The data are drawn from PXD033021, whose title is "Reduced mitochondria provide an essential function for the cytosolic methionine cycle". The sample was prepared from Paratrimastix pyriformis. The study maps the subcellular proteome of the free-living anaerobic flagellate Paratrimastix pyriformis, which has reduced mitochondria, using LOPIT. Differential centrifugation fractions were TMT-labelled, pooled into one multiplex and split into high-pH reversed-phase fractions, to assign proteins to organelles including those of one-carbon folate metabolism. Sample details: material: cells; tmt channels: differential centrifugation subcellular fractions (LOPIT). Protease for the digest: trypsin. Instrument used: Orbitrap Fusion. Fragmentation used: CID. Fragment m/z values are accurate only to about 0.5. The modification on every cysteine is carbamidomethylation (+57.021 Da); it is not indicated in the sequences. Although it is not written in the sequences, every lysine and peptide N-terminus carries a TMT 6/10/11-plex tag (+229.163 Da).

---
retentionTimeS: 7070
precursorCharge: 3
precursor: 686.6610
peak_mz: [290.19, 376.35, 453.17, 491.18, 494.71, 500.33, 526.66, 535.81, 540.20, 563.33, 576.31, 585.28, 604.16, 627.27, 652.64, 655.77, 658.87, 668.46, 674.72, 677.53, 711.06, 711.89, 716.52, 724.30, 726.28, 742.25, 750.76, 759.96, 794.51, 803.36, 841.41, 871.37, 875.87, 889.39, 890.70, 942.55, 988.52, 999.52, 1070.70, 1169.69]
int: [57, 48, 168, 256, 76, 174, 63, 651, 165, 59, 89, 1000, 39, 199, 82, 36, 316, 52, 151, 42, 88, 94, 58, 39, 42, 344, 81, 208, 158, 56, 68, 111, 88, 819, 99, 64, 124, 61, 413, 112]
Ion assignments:
y2 290.19
y3 453.17
y8²⁺ 494.71
b7²⁺ 500.33
b8²⁺ 535.81
y4 540.20
b3 563.33
b9-H2O²⁺ 576.31
b9²⁺ 585.28
y5 627.27
b10²⁺ 658.87
b11²⁺ 716.52
y6-H2O 724.30
b4 726.28
y6 742.25
b12-H2O²⁺ 750.76
b12²⁺ 759.96
b13-H2O²⁺ 794.51
b13²⁺ 803.36
b5 841.41
y7-H2O 871.37
b14-H2O²⁺ 875.87
y7 889.39
y8 988.52
b7 999.52
b8 1070.70
b9 1169.69
Likeliest peptide: GYLYDTGAVFDSSYDR
Chance of being right: 0.99
Elemental formula: C90[13C]4H133N20[15N]O31
Precursor mass error: +1.5 ppm
Matched intensity: 84%
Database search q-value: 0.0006
From protein: peptidylprolyl isomerase (PAPYR_3226, A0ABQ8UN35)
Protein positions: 62-77
Precursor neutral mass: 2056.961 Da
Residues whose order the peaks leave open: G1-L3, T6-G7, D15-R16